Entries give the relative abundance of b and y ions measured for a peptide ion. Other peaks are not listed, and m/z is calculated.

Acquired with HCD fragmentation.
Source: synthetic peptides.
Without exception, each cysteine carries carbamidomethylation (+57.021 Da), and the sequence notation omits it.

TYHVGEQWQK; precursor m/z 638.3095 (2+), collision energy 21
mz 147.113 intensity 5.0 "y1"
mz 265.118 intensity 3.0 "b2"
mz 275.171 intensity 3.0 "y2"
mz 402.177 intensity 28.0 "b3"
mz 461.251 intensity 3.0 "y3"
mz 501.246 intensity 22.0 "b4"
mz 506.254 intensity 100.0 "y8 2+"
mz 558.267 intensity 3.0 "b5"
mz 565.257 intensity 3.0 "b9 2+"
mz 587.786 intensity 6.0 "y9 2+"
mz 589.309 intensity 4.0 "y4"
mz 687.310 intensity 4.0 "b6"
mz 718.352 intensity 3.0 "y5"
mz 775.373 intensity 35.0 "y6"
mz 815.368 intensity 4.0 "b7"
mz 874.442 intensity 22.0 "y7"
mz 1001.448 intensity 3.0 "b8"
mz 1011.501 intensity 8.0 "y8"
mz 1129.506 intensity 7.0 "b9"

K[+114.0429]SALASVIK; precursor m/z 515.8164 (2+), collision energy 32
mz 147.113 intensity 48.0 "y1"
mz 260.197 intensity 35.0 "y2"
mz 330.177 intensity 11.0 "b2"
mz 336.687 intensity 2.0 "b6 2+"
mz 359.265 intensity 8.0 "y3"
mz 401.214 intensity 14.0 "b3"
mz 446.297 intensity 19.0 "y4"
mz 514.298 intensity 9.0 "b4"
mz 517.334 intensity 29.0 "y5"
mz 585.336 intensity 10.0 "b5"
mz 630.419 intensity 29.0 "y6"
mz 672.367 intensity 15.0 "b6"
mz 701.456 intensity 94.0 "y7"
mz 771.436 intensity 29.0 "b7"
mz 788.488 intensity 100.0 "y8"
mz 884.520 intensity 8.0 "b8"

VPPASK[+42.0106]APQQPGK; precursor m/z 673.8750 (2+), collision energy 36
mz 147.113 intensity 12.0 "y1"
mz 197.128 intensity 31.0 "b2"
mz 204.134 intensity 15.0 "y2"
mz 294.181 intensity 3.0 "b3"
mz 301.187 intensity 97.0 "y3"
mz 365.218 intensity 3.0 "b4"
mz 429.246 intensity 6.0 "y4"
mz 452.250 intensity 1.0 "b5"
mz 557.304 intensity 2.0 "y5"
mz 575.814 intensity 26.0 "y11 2+"
mz 622.356 intensity 3.0 "b6"
mz 624.341 intensity 100.0 "y12 2+"
mz 654.357 intensity 67.0 "y6"
mz 693.393 intensity 8.0 "b7"
mz 725.394 intensity 23.0 "y7"
mz 895.500 intensity 7.0 "y8"
mz 918.504 intensity 1.0 "b9"
mz 982.532 intensity 15.0 "y9"
mz 1046.563 intensity 3.0 "b10"
mz 1053.569 intensity 11.0 "y10"
mz 1150.621 intensity 60.0 "y11"
mz 1247.674 intensity 1.0 "y12"

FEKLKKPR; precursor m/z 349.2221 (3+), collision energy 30
mz 136.589 intensity 3.0 "y2 2+"
mz 175.119 intensity 28.0 "y1"
mz 200.637 intensity 3.0 "y3 2+"
mz 264.684 intensity 5.0 "y4 2+"
mz 272.172 intensity 100.0 "y2"
mz 277.118 intensity 6.0 "b2"
mz 321.227 intensity 9.0 "y5 2+"
mz 323.700 intensity 2.0 "b5 2+"
mz 385.274 intensity 48.0 "y6 2+"
mz 387.747 intensity 3.0 "b6 2+"
mz 400.267 intensity 54.0 "y3"
mz 405.213 intensity 2.0 "b3"
mz 449.795 intensity 75.0 "y7 2+"
mz 518.297 intensity 7.0 "b4"
mz 528.362 intensity 54.0 "y4"
mz 641.446 intensity 55.0 "y5"

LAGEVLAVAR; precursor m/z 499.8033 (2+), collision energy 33
mz 175.119 intensity 26.0 "y1"
mz 185.128 intensity 27.0 "b2"
mz 242.150 intensity 10.0 "b3"
mz 246.156 intensity 5.0 "y2"
mz 345.224 intensity 9.0 "y3"
mz 371.193 intensity 9.0 "b4"
mz 416.262 intensity 28.0 "y4"
mz 470.261 intensity 6.0 "b5"
mz 529.346 intensity 46.0 "y5"
mz 628.414 intensity 39.0 "y6"
mz 757.457 intensity 9.0 "y7"
mz 814.478 intensity 100.0 "y8"
mz 885.515 intensity 43.0 "y9"

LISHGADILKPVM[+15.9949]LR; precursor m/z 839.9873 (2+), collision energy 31
mz 175.119 intensity 32.9 "y1"
mz 227.175 intensity 15.3 "b2"
mz 288.203 intensity 8.2 "y2"
mz 451.266 intensity 28.2 "b4"
mz 508.288 intensity 24.7 "b5"
mz 579.325 intensity 24.7 "b6"
mz 614.858 intensity 14.1 "y11 2+"
mz 631.360 intensity 100.0 "y5"
mz 683.387 intensity 23.5 "y12 2+"
mz 694.352 intensity 74.1 "b7"
mz 726.903 intensity 30.6 "y13 2+"
mz 759.455 intensity 35.3 "y6"
mz 783.445 intensity 3.5 "y14 2+"
mz 807.436 intensity 43.5 "b8"
mz 872.539 intensity 35.3 "y7"
mz 920.520 intensity 30.6 "b9"
mz 985.623 intensity 18.8 "y8"
mz 1048.615 intensity 21.2 "b10"
mz 1100.650 intensity 9.4 "y9"
mz 1171.687 intensity 8.2 "y10"
mz 1228.708 intensity 30.6 "y11"

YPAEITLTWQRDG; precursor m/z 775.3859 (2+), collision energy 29
mz 261.123 intensity 39.3 "b2"
mz 332.160 intensity 25.0 "b3"
mz 347.167 intensity 14.3 "y3"
mz 461.203 intensity 35.7 "b4"
mz 475.226 intensity 14.3 "y4"
mz 574.287 intensity 28.6 "b5"
mz 661.305 intensity 32.2 "y5"
mz 675.335 intensity 10.7 "b6"
mz 693.854 intensity 60.7 "y12 2+"
mz 762.353 intensity 53.6 "y6"
mz 875.437 intensity 39.3 "y7"
mz 976.485 intensity 100.0 "y8"
mz 1089.569 intensity 57.1 "y9"
mz 1218.611 intensity 39.3 "y10"
mz 1289.648 intensity 50.0 "y11"
mz 1386.701 intensity 10.7 "y12"